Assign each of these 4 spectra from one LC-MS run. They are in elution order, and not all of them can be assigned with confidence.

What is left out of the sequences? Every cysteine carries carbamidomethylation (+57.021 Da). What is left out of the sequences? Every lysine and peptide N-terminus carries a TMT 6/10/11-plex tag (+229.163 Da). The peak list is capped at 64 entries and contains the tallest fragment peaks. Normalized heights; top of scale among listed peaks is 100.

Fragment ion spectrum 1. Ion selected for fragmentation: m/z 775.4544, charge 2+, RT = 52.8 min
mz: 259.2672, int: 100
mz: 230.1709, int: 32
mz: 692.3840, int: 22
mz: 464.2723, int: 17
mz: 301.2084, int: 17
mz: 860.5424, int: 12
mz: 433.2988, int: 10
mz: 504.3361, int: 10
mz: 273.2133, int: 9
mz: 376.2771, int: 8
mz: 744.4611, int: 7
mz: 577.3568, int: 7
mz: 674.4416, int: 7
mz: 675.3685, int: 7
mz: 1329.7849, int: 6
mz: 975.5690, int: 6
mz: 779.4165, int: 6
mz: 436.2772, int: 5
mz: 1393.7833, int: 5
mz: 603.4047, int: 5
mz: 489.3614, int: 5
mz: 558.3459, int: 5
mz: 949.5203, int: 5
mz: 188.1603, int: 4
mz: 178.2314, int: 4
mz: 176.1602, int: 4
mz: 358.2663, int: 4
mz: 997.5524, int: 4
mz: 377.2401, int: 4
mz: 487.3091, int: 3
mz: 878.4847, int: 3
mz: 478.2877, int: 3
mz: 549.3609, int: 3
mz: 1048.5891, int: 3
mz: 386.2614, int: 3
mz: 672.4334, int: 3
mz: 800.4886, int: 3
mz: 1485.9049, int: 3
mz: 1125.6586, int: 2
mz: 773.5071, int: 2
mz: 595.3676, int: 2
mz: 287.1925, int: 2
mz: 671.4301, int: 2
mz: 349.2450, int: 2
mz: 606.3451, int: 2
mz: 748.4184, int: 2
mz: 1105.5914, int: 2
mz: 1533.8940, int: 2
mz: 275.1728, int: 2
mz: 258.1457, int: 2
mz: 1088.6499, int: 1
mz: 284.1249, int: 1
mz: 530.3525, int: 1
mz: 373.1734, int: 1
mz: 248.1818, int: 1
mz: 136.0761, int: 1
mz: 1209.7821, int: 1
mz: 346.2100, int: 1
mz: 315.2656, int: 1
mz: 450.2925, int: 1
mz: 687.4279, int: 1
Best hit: GVTALQM[Oxidation]DIK (prob. 90%)
Molecular formula: C62[13C]8H122N14[15N]2O20S
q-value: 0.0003
Assignments:
mz: 259.2672, int: 100 <?>
mz: 230.1709, int: 32 <tag ion>
mz: 692.3840, int: 22 <?>
mz: 464.2723, int: 17 <?>
mz: 301.2084, int: 17 <?>
mz: 860.5424, int: 12 <?>
mz: 433.2988, int: 10 <?>
mz: 504.3361, int: 10 <?>
mz: 273.2133, int: 9 <?>
mz: 376.2771, int: 8 <y1>
mz: 744.4611, int: 7 <?>
mz: 577.3568, int: 7 <?>
mz: 674.4416, int: 7 <?>
mz: 675.3685, int: 7 <?>
mz: 1329.7849, int: 6 <?>
mz: 975.5690, int: 6 <?>
mz: 779.4165, int: 6 <?>
mz: 436.2772, int: 5 <?>
mz: 1393.7833, int: 5 <?>
mz: 603.4047, int: 5 <?>
mz: 489.3614, int: 5 <y2>
mz: 558.3459, int: 5 <b4>
mz: 949.5203, int: 5 <?>
mz: 188.1603, int: 4 <?>
mz: 178.2314, int: 4 <?>
mz: 176.1602, int: 4 <?>
mz: 358.2663, int: 4 <a2>
mz: 997.5524, int: 4 <b8-CH4SO>
mz: 377.2401, int: 4 <?>
mz: 487.3091, int: 3 <b3>
mz: 878.4847, int: 3 <?>
mz: 478.2877, int: 3 <?>
mz: 549.3609, int: 3 <?>
mz: 1048.5891, int: 3 <?>
mz: 386.2614, int: 3 <b2>
mz: 672.4334, int: 3 <?>
mz: 800.4886, int: 3 <?>
mz: 1485.9049, int: 3 <?>
mz: 1125.6586, int: 2 <?>
mz: 773.5071, int: 2 <?>
mz: 595.3676, int: 2 <?>
mz: 287.1925, int: 2 <b1>
mz: 671.4301, int: 2 <b5>
mz: 349.2450, int: 2 <?>
mz: 606.3451, int: 2 <?>
mz: 748.4184, int: 2 <?>
mz: 1105.5914, int: 2 <?>
mz: 1533.8940, int: 2 <?>
mz: 275.1728, int: 2 <?>
mz: 258.1457, int: 2 <?>
mz: 1088.6499, int: 1 <?>
mz: 284.1249, int: 1 <?>
mz: 530.3525, int: 1 <a4>
mz: 373.1734, int: 1 <?>
mz: 248.1818, int: 1 <?>
mz: 136.0761, int: 1 <?>
mz: 1209.7821, int: 1 <?>
mz: 346.2100, int: 1 <?>
mz: 315.2656, int: 1 <?>
mz: 450.2925, int: 1 <?>
mz: 687.4279, int: 1 <y4-CH4SO>

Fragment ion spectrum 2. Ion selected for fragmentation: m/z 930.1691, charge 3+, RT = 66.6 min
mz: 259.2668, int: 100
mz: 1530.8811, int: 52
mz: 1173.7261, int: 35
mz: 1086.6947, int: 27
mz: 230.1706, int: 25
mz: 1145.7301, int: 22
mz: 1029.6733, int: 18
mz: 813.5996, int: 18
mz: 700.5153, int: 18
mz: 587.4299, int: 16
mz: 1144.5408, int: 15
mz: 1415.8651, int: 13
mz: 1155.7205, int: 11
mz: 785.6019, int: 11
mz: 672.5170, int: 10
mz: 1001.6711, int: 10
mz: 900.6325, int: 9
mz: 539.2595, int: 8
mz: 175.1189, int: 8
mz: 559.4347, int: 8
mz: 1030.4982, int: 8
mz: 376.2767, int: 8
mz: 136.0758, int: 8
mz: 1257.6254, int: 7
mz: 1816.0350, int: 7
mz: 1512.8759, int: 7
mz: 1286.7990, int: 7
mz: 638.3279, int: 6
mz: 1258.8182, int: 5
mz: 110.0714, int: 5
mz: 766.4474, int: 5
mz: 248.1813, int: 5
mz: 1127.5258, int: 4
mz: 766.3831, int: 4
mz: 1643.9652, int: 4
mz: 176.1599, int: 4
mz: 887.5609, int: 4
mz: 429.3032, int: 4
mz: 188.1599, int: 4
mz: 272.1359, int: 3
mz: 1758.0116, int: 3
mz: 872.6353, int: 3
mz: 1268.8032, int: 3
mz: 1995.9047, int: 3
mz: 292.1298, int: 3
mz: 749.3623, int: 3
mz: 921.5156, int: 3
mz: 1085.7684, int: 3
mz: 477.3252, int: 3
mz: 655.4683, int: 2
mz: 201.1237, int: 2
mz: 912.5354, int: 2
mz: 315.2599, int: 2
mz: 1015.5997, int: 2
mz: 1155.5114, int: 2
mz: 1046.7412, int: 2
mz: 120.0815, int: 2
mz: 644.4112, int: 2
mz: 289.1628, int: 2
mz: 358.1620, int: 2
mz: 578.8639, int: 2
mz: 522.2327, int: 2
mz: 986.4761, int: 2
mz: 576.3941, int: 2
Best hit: KLISEGSLEDINTYQVSYNR at M+1 (prob. 90%)
Molecular formula: C117[13C]8H201N29[15N]2O40
Assignments:
mz: 259.2668, int: 100 <?>
mz: 1530.8811, int: 52 <b10>
mz: 1173.7261, int: 35 <b7>
mz: 1086.6947, int: 27 <b6>
mz: 230.1706, int: 25 <tag ion>
mz: 1145.7301, int: 22 <a7>
mz: 1029.6733, int: 18 <b5>
mz: 813.5996, int: 18 <b3>
mz: 700.5153, int: 18 <b2>
mz: 587.4299, int: 16 <b1>
mz: 1144.5408, int: 15 <y9>
mz: 1415.8651, int: 13 <b9>
mz: 1155.7205, int: 11 <b7-H2O>
mz: 785.6019, int: 11 <a3>
mz: 672.5170, int: 10 <a2>
mz: 1001.6711, int: 10 <?>
mz: 900.6325, int: 9 <b4>
mz: 539.2595, int: 8 <y4>
mz: 175.1189, int: 8 <y1>
mz: 559.4347, int: 8 <a1>
mz: 1030.4982, int: 8 <y8>
mz: 376.2767, int: 8 <?>
mz: 136.0758, int: 8 <imm. Y>
mz: 1257.6254, int: 7 <y10>
mz: 1816.0350, int: 7 <?>
mz: 1512.8759, int: 7 <b10-H2O>
mz: 1286.7990, int: 7 <?>
mz: 638.3279, int: 6 <y5>
mz: 1258.8182, int: 5 <?>
mz: 110.0714, int: 5 <?>
mz: 766.4474, int: 5 <?>
mz: 248.1813, int: 5 <?>
mz: 1127.5258, int: 4 <?>
mz: 766.3831, int: 4 <y6>
mz: 1643.9652, int: 4 <b11>
mz: 176.1599, int: 4 <?>
mz: 887.5609, int: 4 <?>
mz: 429.3032, int: 4 <?>
mz: 188.1599, int: 4 <?>
mz: 272.1359, int: 3 <y2-NH3>
mz: 1758.0116, int: 3 <b12>
mz: 872.6353, int: 3 <a4>
mz: 1268.8032, int: 3 <b8-H2O>
mz: 1995.9047, int: 3 <?>
mz: 292.1298, int: 3 <int YQ>
mz: 749.3623, int: 3 <y6-NH3>
mz: 921.5156, int: 3 <b13-NH3 2+>
mz: 1085.7684, int: 3 <?>
mz: 477.3252, int: 3 <?>
mz: 655.4683, int: 2 <?>
mz: 201.1237, int: 2 <int IS>
mz: 912.5354, int: 2 <?>
mz: 315.2599, int: 2 <?>
mz: 1015.5997, int: 2 <?>
mz: 1155.5114, int: 2 <?>
mz: 1046.7412, int: 2 <?>
mz: 120.0815, int: 2 <?>
mz: 644.4112, int: 2 <?>
mz: 289.1628, int: 2 <y2>
mz: 358.1620, int: 2 <int LED>
mz: 578.8639, int: 2 <?>
mz: 522.2327, int: 2 <y4-NH3>
mz: 986.4761, int: 2 <?>
mz: 576.3941, int: 2 <?>

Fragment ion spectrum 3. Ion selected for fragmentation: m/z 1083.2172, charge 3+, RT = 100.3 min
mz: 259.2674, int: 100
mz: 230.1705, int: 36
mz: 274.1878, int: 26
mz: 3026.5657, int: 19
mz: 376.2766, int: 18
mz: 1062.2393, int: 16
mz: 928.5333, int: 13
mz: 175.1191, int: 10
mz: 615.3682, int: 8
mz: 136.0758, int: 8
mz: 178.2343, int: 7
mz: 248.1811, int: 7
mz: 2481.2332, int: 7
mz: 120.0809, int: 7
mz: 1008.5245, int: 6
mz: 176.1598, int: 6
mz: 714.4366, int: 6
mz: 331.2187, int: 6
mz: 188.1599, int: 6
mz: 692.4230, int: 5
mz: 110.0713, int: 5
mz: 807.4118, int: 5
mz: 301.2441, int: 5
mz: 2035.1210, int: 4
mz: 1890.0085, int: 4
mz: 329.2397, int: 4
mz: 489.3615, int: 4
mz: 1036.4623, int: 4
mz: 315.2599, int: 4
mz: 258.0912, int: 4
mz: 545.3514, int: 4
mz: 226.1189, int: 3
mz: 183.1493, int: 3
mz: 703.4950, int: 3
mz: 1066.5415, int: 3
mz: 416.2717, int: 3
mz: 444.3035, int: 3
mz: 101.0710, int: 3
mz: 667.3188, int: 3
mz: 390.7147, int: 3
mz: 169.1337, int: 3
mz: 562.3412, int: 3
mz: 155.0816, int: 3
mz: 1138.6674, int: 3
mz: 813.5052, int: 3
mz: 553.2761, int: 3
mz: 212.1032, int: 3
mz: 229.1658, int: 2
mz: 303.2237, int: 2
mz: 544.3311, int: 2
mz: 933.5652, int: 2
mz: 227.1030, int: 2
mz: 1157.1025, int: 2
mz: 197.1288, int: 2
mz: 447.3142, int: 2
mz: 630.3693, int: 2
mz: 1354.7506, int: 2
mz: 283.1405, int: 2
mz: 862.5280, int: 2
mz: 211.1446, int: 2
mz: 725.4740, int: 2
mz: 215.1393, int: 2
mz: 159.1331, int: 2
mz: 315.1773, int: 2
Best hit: SVAGAVVDPLLPCMQVSELASLNNNTYR (prob. 85%)
Molecular formula: C137[13C]4H232N37[15N]O45S2
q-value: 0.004
Assignments:
mz: 259.2674, int: 100 <?>
mz: 230.1705, int: 36 <tag ion>
mz: 274.1878, int: 26 <?>
mz: 3026.5657, int: 19 <?>
mz: 376.2766, int: 18 <?>
mz: 1062.2393, int: 16 <?>
mz: 928.5333, int: 13 <b8>
mz: 175.1191, int: 10 <y1>
mz: 615.3682, int: 8 <b5>
mz: 136.0758, int: 8 <imm. Y>
mz: 178.2343, int: 7 <?>
mz: 248.1811, int: 7 <?>
mz: 2481.2332, int: 7 <?>
mz: 120.0809, int: 7 <?>
mz: 1008.5245, int: 6 <?>
mz: 176.1598, int: 6 <?>
mz: 714.4366, int: 6 <b6>
mz: 331.2187, int: 6 <?>
mz: 188.1599, int: 6 <?>
mz: 692.4230, int: 5 <?>
mz: 110.0713, int: 5 <?>
mz: 807.4118, int: 5 <?>
mz: 301.2441, int: 5 <?>
mz: 2035.1210, int: 4 <?>
mz: 1890.0085, int: 4 <?>
mz: 329.2397, int: 4 <?>
mz: 489.3615, int: 4 <?>
mz: 1036.4623, int: 4 <?>
mz: 315.2599, int: 4 <?>
mz: 258.0912, int: 4 <?>
mz: 545.3514, int: 4 <?>
mz: 226.1189, int: 3 <?>
mz: 183.1493, int: 3 <?>
mz: 703.4950, int: 3 <?>
mz: 1066.5415, int: 3 <?>
mz: 416.2717, int: 3 <b2>
mz: 444.3035, int: 3 <?>
mz: 101.0710, int: 3 <imm. Q>
mz: 667.3188, int: 3 <y5>
mz: 390.7147, int: 3 <?>
mz: 169.1337, int: 3 <?>
mz: 562.3412, int: 3 <?>
mz: 155.0816, int: 3 <?>
mz: 1138.6674, int: 3 <b10>
mz: 813.5052, int: 3 <b7>
mz: 553.2761, int: 3 <y4>
mz: 212.1032, int: 3 <?>
mz: 229.1658, int: 2 <?>
mz: 303.2237, int: 2 <?>
mz: 544.3311, int: 2 <b4>
mz: 933.5652, int: 2 <?>
mz: 227.1030, int: 2 <?>
mz: 1157.1025, int: 2 <?>
mz: 197.1288, int: 2 <?>
mz: 447.3142, int: 2 <?>
mz: 630.3693, int: 2 <?>
mz: 1354.7506, int: 2 <?>
mz: 283.1405, int: 2 <?>
mz: 862.5280, int: 2 <?>
mz: 211.1446, int: 2 <?>
mz: 725.4740, int: 2 <?>
mz: 215.1393, int: 2 <?>
mz: 159.1331, int: 2 <?>
mz: 315.1773, int: 2 <?>

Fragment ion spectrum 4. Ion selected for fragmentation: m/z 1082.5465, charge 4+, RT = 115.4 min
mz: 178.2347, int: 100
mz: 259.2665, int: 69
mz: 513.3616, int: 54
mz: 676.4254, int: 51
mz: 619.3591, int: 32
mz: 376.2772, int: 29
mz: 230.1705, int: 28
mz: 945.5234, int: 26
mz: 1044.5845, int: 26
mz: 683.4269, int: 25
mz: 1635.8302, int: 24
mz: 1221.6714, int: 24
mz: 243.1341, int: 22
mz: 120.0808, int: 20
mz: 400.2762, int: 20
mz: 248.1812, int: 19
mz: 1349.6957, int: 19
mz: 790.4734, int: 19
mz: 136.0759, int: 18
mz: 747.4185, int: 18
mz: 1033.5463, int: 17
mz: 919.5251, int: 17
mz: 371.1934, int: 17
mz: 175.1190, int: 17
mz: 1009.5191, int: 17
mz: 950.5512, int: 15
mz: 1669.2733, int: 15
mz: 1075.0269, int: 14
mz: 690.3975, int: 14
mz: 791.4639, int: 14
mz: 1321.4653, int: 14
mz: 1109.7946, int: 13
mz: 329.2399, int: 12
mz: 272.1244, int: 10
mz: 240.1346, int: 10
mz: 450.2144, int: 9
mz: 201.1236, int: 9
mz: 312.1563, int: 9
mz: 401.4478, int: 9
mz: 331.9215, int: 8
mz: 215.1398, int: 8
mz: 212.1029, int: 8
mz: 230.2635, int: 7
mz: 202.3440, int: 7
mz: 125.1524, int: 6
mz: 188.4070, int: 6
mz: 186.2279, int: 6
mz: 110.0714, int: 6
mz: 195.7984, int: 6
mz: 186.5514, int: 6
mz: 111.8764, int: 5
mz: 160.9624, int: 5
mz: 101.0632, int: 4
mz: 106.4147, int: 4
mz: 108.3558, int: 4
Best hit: VALYNQNGSTAGDIELNASVFGIEPNESVVFDAILM[Oxidation]QR (prob. 60%)
Assignments:
mz: 178.2347, int: 100 <?>
mz: 259.2665, int: 69 <?>
mz: 513.3616, int: 54 <b3>
mz: 676.4254, int: 51 <b4>
mz: 619.3591, int: 32 <?>
mz: 376.2772, int: 29 <?>
mz: 230.1705, int: 28 <tag ion>
mz: 945.5234, int: 26 <y8-CH4SO>
mz: 1044.5845, int: 26 <y9-CH4SO>
mz: 683.4269, int: 25 <y6-CH4SO>
mz: 1635.8302, int: 24 <?>
mz: 1221.6714, int: 24 <?>
mz: 243.1341, int: 22 <?>
mz: 120.0808, int: 20 <imm. F>
mz: 400.2762, int: 20 <b2>
mz: 248.1812, int: 19 <?>
mz: 1349.6957, int: 19 <?>
mz: 790.4734, int: 19 <b5>
mz: 136.0759, int: 18 <imm. Y>
mz: 747.4185, int: 18 <y6>
mz: 1033.5463, int: 17 <?>
mz: 919.5251, int: 17 <?>
mz: 371.1934, int: 17 <?>
mz: 175.1190, int: 17 <y1>
mz: 1009.5191, int: 17 <y8>
mz: 950.5512, int: 15 <?>
mz: 1669.2733, int: 15 <?>
mz: 1075.0269, int: 14 <?>
mz: 690.3975, int: 14 <?>
mz: 791.4639, int: 14 <?>
mz: 1321.4653, int: 14 <?>
mz: 1109.7946, int: 13 <?>
mz: 329.2399, int: 12 <b1>
mz: 272.1244, int: 10 <?>
mz: 240.1346, int: 10 <?>
mz: 450.2144, int: 9 <y3>
mz: 201.1236, int: 9 <?>
mz: 312.1563, int: 9 <?>
mz: 401.4478, int: 9 <?>
mz: 331.9215, int: 8 <?>
mz: 215.1398, int: 8 <?>
mz: 212.1029, int: 8 <?>
mz: 230.2635, int: 7 <?>
mz: 202.3440, int: 7 <?>
mz: 125.1524, int: 6 <?>
mz: 188.4070, int: 6 <?>
mz: 186.2279, int: 6 <?>
mz: 110.0714, int: 6 <?>
mz: 195.7984, int: 6 <?>
mz: 186.5514, int: 6 <?>
mz: 111.8764, int: 5 <?>
mz: 160.9624, int: 5 <?>
mz: 101.0632, int: 4 <?>
mz: 106.4147, int: 4 <?>
mz: 108.3558, int: 4 <?>

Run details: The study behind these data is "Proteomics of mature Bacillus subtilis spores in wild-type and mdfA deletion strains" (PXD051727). Source organism: Bacillus subtilis PY79. Conditions of this sample: strain: PY79; material: mature spores; extract: high pH reversed-phase peptide fraction; fraction: 4. The peptides come from proteins digested with trypsin. MS used: Orbitrap Fusion.